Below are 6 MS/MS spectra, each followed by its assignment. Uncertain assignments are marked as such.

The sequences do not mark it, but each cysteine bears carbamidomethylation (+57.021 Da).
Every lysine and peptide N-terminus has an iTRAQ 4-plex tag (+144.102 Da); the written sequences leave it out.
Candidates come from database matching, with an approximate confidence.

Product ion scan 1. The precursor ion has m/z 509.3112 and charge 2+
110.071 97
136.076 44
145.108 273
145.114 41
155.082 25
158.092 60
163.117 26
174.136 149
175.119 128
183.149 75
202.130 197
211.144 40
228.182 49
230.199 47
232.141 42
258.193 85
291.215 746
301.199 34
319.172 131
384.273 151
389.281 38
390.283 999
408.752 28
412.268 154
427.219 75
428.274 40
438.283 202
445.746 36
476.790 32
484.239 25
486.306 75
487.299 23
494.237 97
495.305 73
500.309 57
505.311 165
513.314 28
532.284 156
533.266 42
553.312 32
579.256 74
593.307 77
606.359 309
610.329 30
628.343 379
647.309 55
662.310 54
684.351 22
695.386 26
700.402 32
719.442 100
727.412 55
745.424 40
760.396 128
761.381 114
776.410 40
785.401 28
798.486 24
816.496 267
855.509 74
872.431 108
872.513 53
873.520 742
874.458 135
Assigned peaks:
291.215 → y1 +K
390.283 → y2 +V
505.311 → y3 +D
606.359 → y4 +T
719.442 → y5 +L
816.496 → y6 +P
408.752 → y6++
202.130 → b1 +G
412.268 → b3 +PL
513.314 → b4 +T
628.343 → b5 +D
727.412 → b6 +V
487.299 → y3-H2O
798.486 → y6-H2O
495.305 → b4-H2O
610.329 → b5-H2O
174.136 → a1
384.273 → a3
500.309 → p-H2O++
183.149 → int. PL-CO
211.144 → int. PL
427.219 → int. PLTD
145.108 → tag ion
Interpretation: GPLTDVK 90%
Theoretical neutral mass: 1016.6110 Da
Mass error: -3.1 ppm
Bonds covered: 6 of 6
Source protein: MICOS complex subunit Mic25 (Chchd6, Q91VN4)
Residues the ladder does not order: none

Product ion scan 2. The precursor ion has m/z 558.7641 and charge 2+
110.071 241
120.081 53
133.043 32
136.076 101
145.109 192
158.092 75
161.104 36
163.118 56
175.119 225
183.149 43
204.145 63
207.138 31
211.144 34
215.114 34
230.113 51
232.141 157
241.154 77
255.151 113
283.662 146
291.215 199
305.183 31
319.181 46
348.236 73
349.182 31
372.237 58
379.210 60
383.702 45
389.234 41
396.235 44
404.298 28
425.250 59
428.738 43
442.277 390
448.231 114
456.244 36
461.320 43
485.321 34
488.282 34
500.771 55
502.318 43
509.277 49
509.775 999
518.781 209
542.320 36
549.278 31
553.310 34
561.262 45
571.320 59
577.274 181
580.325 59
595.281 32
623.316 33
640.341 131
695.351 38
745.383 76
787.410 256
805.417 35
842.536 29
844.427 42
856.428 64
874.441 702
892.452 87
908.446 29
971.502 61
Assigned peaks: -
Interpretation: unidentified

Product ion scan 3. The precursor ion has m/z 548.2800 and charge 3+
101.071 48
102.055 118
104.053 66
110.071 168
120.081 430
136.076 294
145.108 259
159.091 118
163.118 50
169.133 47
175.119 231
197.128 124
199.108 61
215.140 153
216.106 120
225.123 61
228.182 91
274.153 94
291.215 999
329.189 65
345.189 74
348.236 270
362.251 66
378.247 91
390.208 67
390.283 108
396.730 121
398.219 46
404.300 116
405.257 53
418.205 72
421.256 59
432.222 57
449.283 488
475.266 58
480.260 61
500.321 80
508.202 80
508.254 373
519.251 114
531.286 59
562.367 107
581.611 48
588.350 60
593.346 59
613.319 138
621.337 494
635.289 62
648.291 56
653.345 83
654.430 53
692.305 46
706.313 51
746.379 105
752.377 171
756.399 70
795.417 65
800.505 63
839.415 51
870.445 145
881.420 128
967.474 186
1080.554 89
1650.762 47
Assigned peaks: -
Interpretation: no peptide assigned

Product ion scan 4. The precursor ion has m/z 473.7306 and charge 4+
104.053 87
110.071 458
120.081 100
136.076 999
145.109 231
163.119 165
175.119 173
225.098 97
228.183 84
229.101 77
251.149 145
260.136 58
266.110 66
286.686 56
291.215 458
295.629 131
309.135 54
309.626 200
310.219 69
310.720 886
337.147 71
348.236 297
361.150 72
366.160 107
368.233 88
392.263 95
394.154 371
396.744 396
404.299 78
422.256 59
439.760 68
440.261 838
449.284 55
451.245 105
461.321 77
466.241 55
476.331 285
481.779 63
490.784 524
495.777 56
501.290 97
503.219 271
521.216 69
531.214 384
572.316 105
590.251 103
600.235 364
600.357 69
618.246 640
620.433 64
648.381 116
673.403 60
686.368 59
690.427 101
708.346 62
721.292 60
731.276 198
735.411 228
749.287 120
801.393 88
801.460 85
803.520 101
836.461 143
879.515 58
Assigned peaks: -
Interpretation: none found

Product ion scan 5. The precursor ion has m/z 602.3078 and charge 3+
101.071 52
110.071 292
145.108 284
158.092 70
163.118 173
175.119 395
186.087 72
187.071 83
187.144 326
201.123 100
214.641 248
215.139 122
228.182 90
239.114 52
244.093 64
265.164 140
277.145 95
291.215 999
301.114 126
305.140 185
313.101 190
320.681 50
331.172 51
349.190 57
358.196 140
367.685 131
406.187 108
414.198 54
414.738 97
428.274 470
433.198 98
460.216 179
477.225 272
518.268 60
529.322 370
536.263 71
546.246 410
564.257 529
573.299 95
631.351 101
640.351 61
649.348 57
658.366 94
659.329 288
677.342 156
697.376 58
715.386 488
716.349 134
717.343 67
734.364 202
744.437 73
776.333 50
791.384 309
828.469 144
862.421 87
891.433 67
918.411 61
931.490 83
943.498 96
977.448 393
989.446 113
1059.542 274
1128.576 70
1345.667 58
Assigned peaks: -
Interpretation: none found

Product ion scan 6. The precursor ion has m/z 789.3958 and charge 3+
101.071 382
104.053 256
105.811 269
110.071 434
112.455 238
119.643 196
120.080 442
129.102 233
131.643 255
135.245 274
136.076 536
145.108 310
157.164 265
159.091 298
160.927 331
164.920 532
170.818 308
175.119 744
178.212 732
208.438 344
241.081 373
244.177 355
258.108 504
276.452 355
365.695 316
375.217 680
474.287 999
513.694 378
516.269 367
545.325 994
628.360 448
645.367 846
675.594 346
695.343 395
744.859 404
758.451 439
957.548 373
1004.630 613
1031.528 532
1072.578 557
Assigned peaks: -
Interpretation: unknown

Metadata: The sample is from Mus musculus. Conditions of this sample: material: sperm; itraq mix: Cmtm4 knockout and wild type. The protease used was trypsin. Instrument | Q Exactive.